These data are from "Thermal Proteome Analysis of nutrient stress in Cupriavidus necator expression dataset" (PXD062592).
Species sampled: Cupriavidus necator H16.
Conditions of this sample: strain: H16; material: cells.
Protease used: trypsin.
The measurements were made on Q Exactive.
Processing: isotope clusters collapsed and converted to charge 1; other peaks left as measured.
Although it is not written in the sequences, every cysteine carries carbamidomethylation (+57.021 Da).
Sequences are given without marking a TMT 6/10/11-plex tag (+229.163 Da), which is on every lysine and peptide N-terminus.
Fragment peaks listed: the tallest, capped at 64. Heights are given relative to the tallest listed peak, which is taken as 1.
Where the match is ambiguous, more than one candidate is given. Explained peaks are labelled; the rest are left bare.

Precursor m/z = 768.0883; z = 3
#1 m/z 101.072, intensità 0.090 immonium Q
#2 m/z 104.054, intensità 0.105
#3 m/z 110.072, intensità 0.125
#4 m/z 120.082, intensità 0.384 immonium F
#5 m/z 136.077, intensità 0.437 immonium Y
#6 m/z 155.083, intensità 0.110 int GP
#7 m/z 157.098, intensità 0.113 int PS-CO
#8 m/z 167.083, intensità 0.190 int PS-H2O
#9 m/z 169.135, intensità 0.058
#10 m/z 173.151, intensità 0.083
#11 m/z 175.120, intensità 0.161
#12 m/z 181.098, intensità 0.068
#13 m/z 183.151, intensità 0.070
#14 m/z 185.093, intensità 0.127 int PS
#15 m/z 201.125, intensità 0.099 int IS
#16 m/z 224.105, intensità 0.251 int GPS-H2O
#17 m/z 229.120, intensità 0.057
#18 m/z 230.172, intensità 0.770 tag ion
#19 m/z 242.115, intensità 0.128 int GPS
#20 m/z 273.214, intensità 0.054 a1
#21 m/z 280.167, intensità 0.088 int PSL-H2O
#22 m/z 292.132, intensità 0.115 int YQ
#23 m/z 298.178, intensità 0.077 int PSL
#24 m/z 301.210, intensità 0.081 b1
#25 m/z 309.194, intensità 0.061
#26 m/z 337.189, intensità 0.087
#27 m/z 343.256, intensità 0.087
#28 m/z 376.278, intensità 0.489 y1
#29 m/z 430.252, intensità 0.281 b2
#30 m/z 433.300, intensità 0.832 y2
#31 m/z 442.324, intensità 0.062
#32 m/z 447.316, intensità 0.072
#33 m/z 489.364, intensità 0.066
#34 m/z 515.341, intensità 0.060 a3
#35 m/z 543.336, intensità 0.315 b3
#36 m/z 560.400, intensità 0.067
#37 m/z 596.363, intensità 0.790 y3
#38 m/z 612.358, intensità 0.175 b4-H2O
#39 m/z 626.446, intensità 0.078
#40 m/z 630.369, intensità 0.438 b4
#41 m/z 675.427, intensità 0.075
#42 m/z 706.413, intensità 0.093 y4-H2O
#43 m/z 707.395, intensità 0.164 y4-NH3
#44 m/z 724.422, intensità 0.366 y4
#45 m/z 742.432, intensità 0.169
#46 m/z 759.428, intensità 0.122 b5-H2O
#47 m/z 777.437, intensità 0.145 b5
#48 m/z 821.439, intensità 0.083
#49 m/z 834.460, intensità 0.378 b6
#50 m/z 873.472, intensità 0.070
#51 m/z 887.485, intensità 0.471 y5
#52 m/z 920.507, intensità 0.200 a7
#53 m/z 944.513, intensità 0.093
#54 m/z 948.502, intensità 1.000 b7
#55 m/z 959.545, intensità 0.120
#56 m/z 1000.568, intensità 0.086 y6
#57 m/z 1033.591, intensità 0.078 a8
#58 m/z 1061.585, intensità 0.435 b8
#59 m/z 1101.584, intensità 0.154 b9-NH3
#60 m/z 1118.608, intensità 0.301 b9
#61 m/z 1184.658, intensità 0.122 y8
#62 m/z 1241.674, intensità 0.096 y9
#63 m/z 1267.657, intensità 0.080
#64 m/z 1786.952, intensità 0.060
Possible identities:
* AEISFGNIGPSLYQYGK (0.99)
PTMs: only the fixed ones
Molecular formula: C101[13C]8H166N22[15N]2O30
Calculated mass: 2301.2411 Da
Matched intensity: 84%
Bonds covered: 15 of 16
Source protein: Sulfur oxidation c-type cytochrome SoxX (soxX, Q0K5U8)
Species: Cupriavidus necator
Order not fixed by the main ion series: P10-S11